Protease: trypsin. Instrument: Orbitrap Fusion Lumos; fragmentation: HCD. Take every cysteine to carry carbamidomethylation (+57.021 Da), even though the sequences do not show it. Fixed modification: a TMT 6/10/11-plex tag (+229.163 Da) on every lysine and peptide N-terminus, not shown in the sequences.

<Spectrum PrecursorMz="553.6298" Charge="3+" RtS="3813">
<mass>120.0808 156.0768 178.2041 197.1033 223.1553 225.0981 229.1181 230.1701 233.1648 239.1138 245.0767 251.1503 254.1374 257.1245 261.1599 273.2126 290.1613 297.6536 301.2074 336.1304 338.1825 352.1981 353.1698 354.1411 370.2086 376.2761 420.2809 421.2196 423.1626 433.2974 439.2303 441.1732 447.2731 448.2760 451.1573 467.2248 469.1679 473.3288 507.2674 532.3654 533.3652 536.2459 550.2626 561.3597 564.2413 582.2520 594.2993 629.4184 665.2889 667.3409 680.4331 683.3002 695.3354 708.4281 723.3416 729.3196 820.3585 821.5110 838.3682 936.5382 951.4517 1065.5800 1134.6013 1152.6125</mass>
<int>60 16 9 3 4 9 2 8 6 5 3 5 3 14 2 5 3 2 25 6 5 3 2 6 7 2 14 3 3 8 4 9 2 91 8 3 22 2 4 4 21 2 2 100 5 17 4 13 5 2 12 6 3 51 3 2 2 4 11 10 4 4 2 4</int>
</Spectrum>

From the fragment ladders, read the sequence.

Precursor: m/z 553.6298; charge: 3+; neutral mass: 1657.868 Da.

y ions in order from the C-terminus, measured from water plus a proton (19.018):
y1 156.0768: +137.0590 = H
y2 257.1245: +101.0477 = T
y3 370.2086: +113.0841 = L/I
y4 507.2674: +137.0588 = H
y5 594.2993: +87.0319 = S
y6 723.3416: +129.0423 = E
y7 838.3682: +115.0266 = D
y8 951.4517: +113.0835 = L/I
From the end of the y ladder to the whole peptide (MH+): 707.42 = residues left unassigned

In the b series, reading runs from the N-terminus and begins at a proton (1.007):
b1 301.2074: +300.2001 = A with the terminal +229.16
b2 448.2760: +147.0686 = F
b3 561.3597: +113.0837 = L/I
b4 708.4281: +147.0684 = F
b5 821.5110: +113.0829 = L/I
b6 936.5382: +115.0272 = D
b7 1065.5800: +129.0418 = E
b8 1152.6125: +87.0325 = S

This spectrum was matched to AFIFIDESHITH, which has a computed mass of 1657.867 Da. The mass differences alone cannot distinguish L from I.

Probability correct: 99%
What each peak is: 120.0808 (imm F) | 156.0768 (y1) | 197.1033 (int SH-CO) | 223.1553 (int HI-CO) | 225.0981 (int SH) | 229.1181 (int ID) | 230.1701 (cleaved tag) | 233.1648 (int FI-CO) | 239.1138 (y2-H2O) | 245.0767 (int DE) | 251.1503 (int HI) | 254.1374 (y4²⁺) | 257.1245 (y2) | 261.1599 (int FI) | 273.2126 (a1) | 297.6536 (y5²⁺) | 301.2074 (b1) | 336.1304 (int ESH-H2O) | 338.1825 (int SHI) | 352.1981 (y3-H2O) | 353.1698 (y6-H2O²⁺) | 354.1411 (int ESH) | 370.2086 (y3) | 420.2809 (a2) | 439.2303 (int SHIT) | 448.2760 (b2) | 467.2248 (y8-H2O²⁺) | 469.1679 (int DESH) | 507.2674 (y4) | 533.3652 (a3) | 561.3597 (b3) | 594.2993 (y5) | 680.4331 (a4) | 708.4281 (b4) | 723.3416 (y6) | 820.3585 (y7-H2O) | 821.5110 (b5) | 838.3682 (y7) | 936.5382 (b6) | 951.4517 (y8) | 1065.5800 (b7) | 1134.6013 (b8-H2O) | 1152.6125 (b8)